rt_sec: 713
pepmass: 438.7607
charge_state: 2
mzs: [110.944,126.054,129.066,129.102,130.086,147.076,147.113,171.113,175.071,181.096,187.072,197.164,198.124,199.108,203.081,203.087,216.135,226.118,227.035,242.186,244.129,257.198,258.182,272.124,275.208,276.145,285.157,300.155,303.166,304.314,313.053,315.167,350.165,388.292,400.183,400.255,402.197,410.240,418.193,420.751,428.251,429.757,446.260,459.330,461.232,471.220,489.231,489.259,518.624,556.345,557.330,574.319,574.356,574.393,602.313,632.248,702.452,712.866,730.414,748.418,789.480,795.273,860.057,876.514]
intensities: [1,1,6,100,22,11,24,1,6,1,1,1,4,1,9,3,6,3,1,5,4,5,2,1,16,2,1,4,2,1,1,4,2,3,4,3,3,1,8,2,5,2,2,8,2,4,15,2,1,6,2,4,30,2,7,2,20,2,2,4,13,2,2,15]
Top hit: SSKDAIKK 0.99
Molecular formula: C37H69N11O13
Mass error: -0.9 ppm
Intensity explained: 86%
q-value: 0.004
Neutral mass: 875.507 Da
Residues whose order the peaks leave open: none
Fragment annotation: 147.113 (y1), 275.208 (y2), 388.292 (y3), 459.330 (y4), 574.356 (y5), 702.452 (y6), 789.480 (y7), 175.071 (b2), 303.166 (b3), 418.193 (b4), 489.231 (b5), 602.313 (b6), 730.414 (b7), 129.102 (y1-H2O), 130.086 (y1-NH3), 257.198 (y2-H2O), 258.182 (y2-NH3), 556.345 (y5-H2O), 557.330 (y5-NH3), 285.157 (b3-H2O), 400.183 (b4-H2O), 471.220 (b5-H2O), 147.076 (a2), 461.232 (a5), 574.319 (a6), 429.757 (precursor-H2O++), 876.514 (precursor), 187.072 (int. DA), 198.124 (int. SK-H2O), 216.135 (int. SK), 242.186 (int. IK), 244.129 (int. KD), 300.155 (int. DAI), 315.167 (int. KDA), 402.197 (int. SKDA), 428.251 (int. KDAI)

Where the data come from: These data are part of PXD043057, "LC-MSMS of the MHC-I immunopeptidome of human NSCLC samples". Source organism: Homo sapiens. Recorded for this sample: material: lung tumor tissue; clinical group: non-small cell lung carcinoma; extract: MHC class I immunoprecipitation (W6/32), eluted peptides. Measurement was carried out with no protease digestion. Note that the instrument was orbitrap.